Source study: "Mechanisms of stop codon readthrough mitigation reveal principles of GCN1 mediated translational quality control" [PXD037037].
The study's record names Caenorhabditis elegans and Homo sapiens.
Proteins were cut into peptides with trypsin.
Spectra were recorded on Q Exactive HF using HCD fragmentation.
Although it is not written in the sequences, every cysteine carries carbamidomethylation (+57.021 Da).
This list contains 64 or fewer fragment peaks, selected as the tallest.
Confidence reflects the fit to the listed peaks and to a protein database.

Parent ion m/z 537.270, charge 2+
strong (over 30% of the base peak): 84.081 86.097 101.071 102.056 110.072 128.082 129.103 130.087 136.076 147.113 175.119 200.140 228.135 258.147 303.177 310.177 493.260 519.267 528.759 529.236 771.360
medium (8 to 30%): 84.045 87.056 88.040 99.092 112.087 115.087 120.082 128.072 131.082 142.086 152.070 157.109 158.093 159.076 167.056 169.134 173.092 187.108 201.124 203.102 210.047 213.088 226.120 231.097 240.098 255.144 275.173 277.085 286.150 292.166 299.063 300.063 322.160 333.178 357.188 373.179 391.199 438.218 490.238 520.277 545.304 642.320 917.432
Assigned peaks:
| m/z | ion |
|---|---|
| 175.119 | y1 |
| 303.177 | y2 |
| 545.304 | y4 |
| 917.432 | y7 |
| 286.150 | b2 |
| 529.236 | b4 |
| 642.320 | b5 |
| 771.360 | b6 |
| 157.109 | y1-H2O |
| 158.093 | y1-NH3 |
| 528.759 | precursor-NH3++ |
| 84.045 | E-H2O immonium |
| 86.097 | L/I immonium |
| 88.040 | D immonium |
| 101.071 | Q immonium |
| 102.056 | E immonium |
| 112.087 | R-NH3 immonium |
Sequence: REQDLEQR (99%)
Calculated mass: 1072.5261 Da | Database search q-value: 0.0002 | Protein: TPR_MLP1_2 domain-containing protein (npp-21, Q5WRT9) | Position in protein: 633-640 | Residues whose order the peaks leave open: Q3-D4